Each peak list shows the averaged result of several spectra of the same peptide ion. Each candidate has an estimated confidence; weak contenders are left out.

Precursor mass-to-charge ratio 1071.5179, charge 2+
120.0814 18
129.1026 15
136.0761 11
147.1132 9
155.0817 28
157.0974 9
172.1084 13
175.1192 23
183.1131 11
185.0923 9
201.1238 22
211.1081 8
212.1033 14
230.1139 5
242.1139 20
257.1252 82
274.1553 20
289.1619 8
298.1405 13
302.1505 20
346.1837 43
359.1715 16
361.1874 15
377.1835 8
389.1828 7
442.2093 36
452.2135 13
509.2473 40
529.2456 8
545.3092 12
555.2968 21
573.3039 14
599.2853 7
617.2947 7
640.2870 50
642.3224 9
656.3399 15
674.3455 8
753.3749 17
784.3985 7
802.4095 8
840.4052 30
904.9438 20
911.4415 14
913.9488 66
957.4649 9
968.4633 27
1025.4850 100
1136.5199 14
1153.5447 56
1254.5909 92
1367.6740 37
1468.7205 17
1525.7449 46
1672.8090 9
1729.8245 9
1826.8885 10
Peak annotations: 1025.4850 y10, 1254.5909 y12, 913.9488 y18++, 1153.5447 y11, 640.2870 y5, 1525.7449 y15, 346.1837 y3, 509.2473 y4, 1367.6740 y13, 840.4052 y7, 155.0817 PG internal, 968.4633 y9, 175.1192 y1, 201.1238 a2, 904.9438 y18-H2O++, 302.1505 PGF internal, 242.1139 SPG internal, 120.0814 immonium F, 1468.7205 y14, 753.3749 y6, 359.1715 PGFG internal, 1136.5199 y11-NH3, 911.4415 y8, 212.1033 TQ-H2O internal, 573.3039 PGFGTL internal, 452.2135 b5-H2O, 298.1405 b3-H2O, 136.0761 immonium Y, 1826.8885 y18, 1729.8245 y17, 185.0923 SP internal, 1672.8090 y16, 957.4649 y19++, 157.0974 SP-CO internal, 211.1081 b2-H2O, 289.1619 y2, 389.1828 SPGF internal, 599.2853 b6-H2O, 617.2947 b6, 230.1139 TQ internal
Suggested sequence: EVSPGFGTLTQGGASIMYGNR
Conf.: 99%
Lower-ranked matches: none in contention
Mods: none
Molecular formula: C92H144N26O31S
Calculated mass: 2141.0212 Da
Explained intensity: 77%
Order not shown by the fragments: E1-V2

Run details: Source organism: Escherichia coli. Peptide fragmentation: HCD.